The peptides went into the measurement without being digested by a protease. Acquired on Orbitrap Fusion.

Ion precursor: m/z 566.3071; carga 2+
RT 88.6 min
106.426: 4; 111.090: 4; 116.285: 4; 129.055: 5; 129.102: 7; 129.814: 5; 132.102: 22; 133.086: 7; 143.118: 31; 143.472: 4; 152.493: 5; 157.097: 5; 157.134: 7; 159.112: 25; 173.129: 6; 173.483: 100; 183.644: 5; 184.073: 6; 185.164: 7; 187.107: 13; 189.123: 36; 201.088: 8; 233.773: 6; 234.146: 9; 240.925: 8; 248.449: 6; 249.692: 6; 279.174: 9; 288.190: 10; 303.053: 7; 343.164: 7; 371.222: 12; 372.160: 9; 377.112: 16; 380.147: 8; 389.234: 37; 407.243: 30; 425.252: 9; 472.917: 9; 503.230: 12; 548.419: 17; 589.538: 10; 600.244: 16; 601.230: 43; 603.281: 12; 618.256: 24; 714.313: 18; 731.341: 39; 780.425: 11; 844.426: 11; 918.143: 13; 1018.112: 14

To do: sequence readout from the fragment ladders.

Precursor neutral mass is 1130.600 Da (m/z 566.3071, charge state 2+).

y ions: C-terminus first, starting mass water plus a proton (19.018):
y1 132.102: +113.084 = L/I
y2 189.123: +57.021 = G
y3 288.190: +99.067 = V
Gap from the last y ion to MH+: 843.42 = a stretch that the mass alone does not identify

Here is the b series, read from the N-terminus and starting from a proton (1.007):
b? 503.230: +502.223 = a stretch that the mass alone does not identify
b? 618.256: +115.026 = D
b? 731.341: +113.085 = L/I
b? 844.426: +113.085 = L/I
From the end of the b ladder to the whole peptide (MH+, less water): 269.17 = a gap that may be L/I + R (this step gives no order)

So far the sequence reads <502.223>DLLVGL, with masses in place of the unread parts. L stands for leucine or isoleucine, which have the same mass.

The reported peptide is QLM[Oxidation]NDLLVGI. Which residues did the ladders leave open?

502.223 Da is QLM[Oxidation]N, whose residues add up to 502.221.
The peptide's calculated mass is 1130.601 Da.

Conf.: near certain, 99%
Peak identities:
* 601.230 = b5-NH3
* 731.341 = b6
* 189.123 = y2
* 618.256 = b5
* 132.102 = y1
* 714.313 = b6-NH3
* 377.112 = internal M[Oxidation]ND
* 600.244 = b5-H2O
* 503.230 = b4
* 844.426 = b7
* 780.425 = b7-CH4SO
* 288.190 = y3
* 372.160 = b3-NH3
* 343.164 = internal NDL